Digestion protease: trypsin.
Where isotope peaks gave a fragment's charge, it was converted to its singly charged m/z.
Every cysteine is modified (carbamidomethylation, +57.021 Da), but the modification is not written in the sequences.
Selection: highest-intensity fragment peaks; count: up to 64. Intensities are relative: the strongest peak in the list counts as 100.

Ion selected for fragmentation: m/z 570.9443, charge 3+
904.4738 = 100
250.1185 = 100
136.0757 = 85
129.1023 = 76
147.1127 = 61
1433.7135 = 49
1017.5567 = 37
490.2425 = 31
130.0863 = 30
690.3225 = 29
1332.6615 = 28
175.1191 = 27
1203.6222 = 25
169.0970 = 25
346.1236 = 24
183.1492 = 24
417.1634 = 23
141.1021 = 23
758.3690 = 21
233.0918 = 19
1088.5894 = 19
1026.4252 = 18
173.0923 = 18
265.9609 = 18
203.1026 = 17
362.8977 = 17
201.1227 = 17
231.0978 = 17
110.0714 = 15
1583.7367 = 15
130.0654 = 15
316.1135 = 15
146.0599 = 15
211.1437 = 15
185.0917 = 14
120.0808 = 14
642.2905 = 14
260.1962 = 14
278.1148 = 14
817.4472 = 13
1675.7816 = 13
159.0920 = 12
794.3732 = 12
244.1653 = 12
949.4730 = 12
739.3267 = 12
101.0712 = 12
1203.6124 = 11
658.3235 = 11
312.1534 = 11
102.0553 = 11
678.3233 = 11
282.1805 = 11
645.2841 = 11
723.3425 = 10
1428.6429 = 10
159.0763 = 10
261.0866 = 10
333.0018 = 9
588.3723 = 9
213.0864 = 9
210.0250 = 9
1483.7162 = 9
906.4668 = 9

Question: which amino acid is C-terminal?
K = lysine.

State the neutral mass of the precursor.
1709.811 Da, i.e. (m/z − 1.00728) × 3.

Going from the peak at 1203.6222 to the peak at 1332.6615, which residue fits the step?
The spacing comes out at 129.0393. That corresponds to glutamate (E), residue mass 129.0426.

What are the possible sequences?
NYTEDAISNDKEAIK 99%

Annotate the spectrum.
102.0553 = E immonium | 129.1023 = y1-H2O | 130.0863 = y1-NH3 | 136.0757 = Y immonium | 147.1127 = y1 | 201.1227 = internal-IS | 203.1026 = internal-TE-CO | 213.0864 = internal-TE-H2O | 231.0978 = internal-TE | 250.1185 = a2 | 260.1962 = y2 | 261.0866 = b2-NH3 | 278.1148 = b2 | 316.1135 = internal-EDA | 346.1236 = internal-TED | 417.1634 = internal-TEDA | 588.3723 = y5 | 658.3235 = y12-NH3^2+ | 817.4472 = y7 | 904.4738 = y8 | 1017.5567 = y9 | 1088.5894 = y10 | 1203.6222 = y11 | 1332.6615 = y12 | 1433.7135 = y13

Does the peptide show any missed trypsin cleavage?
The enzyme failed to cut after K11, giving a count of 1.

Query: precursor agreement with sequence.
Theoretical m/z 570.9442; mass error +0.2 ppm.